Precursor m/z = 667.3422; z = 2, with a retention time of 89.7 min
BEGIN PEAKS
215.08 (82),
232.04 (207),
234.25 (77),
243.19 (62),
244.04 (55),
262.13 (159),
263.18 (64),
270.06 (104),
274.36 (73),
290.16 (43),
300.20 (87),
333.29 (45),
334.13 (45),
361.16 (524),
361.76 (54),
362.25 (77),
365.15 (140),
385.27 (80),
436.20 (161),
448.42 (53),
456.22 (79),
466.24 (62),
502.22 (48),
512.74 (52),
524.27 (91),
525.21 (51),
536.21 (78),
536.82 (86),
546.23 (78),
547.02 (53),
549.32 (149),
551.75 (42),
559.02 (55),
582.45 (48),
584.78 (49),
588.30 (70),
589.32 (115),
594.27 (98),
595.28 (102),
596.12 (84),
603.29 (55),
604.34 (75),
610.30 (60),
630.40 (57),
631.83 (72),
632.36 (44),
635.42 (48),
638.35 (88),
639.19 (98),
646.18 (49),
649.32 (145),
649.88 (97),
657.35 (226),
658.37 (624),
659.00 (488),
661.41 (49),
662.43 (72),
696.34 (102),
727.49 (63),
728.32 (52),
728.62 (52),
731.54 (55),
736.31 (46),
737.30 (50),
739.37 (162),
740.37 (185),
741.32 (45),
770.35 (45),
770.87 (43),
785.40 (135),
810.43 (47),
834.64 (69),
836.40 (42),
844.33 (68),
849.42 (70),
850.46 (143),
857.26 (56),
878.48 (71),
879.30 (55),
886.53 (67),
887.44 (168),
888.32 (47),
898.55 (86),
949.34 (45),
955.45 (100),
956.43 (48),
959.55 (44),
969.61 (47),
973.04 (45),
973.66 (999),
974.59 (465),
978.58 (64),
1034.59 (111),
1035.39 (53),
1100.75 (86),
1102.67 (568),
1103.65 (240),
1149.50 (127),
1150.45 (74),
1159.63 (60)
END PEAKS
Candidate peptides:
* AC(cam)EPTLLLAMSK [confident, 99%]
Modifications: carbamidomethylation on C2
Elemental formula: C57H100N14O18S2
Calculated monoisotopic mass: 1332.6781 Da
Explained intensity: 41%
Backbone bonds with an ion: 7 of 11
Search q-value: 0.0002
Taxon: Prymnesium parvum
Peaks accounted for: 215.08 = b2-NH3 | 232.04 = b2 | 234.25 = y2 | 361.16 = b3 | 365.15 = y3 | 436.20 = y4 | 549.32 = y5 | 658.37 = p-H2O²⁺ | 662.43 = y6 | 785.40 = b7 | 898.55 = b8 | 969.61 = b9 | 973.66 = y9 | 974.59 = y9 13C | 1102.67 = y10 | 1103.65 = y10 13C | 1159.63 = a11

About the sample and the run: The sample comes from Prymnesium parvum. Proteins were proteolysed with trypsin. The peptide ions were fragmented by CID; the mass spectrometer was Orbitrap Fusion. Fragments were measured at unit resolution, so match them within 0.5 m/z.